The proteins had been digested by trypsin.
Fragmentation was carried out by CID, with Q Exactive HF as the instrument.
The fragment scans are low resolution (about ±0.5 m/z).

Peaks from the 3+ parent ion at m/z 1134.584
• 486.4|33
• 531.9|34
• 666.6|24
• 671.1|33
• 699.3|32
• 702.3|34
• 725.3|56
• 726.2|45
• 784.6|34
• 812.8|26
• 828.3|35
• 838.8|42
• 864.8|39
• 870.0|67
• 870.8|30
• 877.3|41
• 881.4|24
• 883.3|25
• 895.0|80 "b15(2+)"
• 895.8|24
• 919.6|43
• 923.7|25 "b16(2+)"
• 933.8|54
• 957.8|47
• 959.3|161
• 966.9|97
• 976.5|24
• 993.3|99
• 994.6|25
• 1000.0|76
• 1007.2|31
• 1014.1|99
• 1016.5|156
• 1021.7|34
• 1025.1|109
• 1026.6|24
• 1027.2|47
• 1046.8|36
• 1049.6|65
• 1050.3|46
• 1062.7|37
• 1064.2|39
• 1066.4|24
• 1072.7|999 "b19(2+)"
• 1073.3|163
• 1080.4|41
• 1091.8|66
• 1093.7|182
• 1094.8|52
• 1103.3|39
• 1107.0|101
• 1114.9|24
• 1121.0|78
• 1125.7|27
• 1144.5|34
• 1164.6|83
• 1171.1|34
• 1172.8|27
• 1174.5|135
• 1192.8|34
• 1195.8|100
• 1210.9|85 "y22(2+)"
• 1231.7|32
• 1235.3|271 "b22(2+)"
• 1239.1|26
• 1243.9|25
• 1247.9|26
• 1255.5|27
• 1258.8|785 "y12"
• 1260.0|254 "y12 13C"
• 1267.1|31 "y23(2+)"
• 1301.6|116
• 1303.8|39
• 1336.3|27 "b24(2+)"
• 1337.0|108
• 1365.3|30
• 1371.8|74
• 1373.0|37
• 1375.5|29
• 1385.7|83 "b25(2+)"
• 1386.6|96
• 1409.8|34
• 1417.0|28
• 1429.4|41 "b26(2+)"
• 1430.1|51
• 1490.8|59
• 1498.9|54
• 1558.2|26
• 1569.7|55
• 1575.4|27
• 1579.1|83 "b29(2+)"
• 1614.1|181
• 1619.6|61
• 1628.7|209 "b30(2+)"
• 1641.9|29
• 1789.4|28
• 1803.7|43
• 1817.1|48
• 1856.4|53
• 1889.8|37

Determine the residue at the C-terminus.
Lysine (K)

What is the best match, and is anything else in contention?
1. DIVKEGQVLC(+57.02)YIEQLGGQIPVESDVSGEIVK [confident]